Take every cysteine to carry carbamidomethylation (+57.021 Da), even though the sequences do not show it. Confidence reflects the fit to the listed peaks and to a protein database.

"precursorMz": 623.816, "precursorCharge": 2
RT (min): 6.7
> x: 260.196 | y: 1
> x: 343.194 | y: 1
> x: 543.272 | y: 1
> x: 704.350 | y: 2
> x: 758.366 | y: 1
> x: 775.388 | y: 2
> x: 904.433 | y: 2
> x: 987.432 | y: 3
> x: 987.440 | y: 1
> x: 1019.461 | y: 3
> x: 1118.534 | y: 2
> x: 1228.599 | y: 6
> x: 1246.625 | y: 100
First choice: KVDEASQNDIK (90%)
Modifications: none | Elemental formula: C51H87N15O21 | Share of listed intensity explained: 93% | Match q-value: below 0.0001 | Source protein: Inositol-1-monophosphatase (Amuc_1242, B2URI2) | Position in protein: 30-40 | Organism: Akkermansia muciniphila
Peak labels: 260.196: y(2), 343.194: b(3), 543.272: b(5), 704.350: y(6), 758.366: b(7), 775.388: y(7), 904.433: y(8), 987.440: b(9), 1019.461: y(9), 1118.534: y(10), 1246.625: p

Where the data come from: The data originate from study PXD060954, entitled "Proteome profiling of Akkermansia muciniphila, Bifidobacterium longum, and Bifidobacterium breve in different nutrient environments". Sample species: Akkermansia muciniphila ATCC BAA-835. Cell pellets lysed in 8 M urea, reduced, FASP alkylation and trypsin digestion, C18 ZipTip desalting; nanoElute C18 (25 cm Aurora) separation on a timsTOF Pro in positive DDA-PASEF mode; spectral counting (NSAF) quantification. Sample details: strain: ATCC BAA-835; treatment: monoculture; medium: BHI base medium; material: cell pellet; time: 24 h. Digestion: trypsin. Instrument = timsTOF Pro.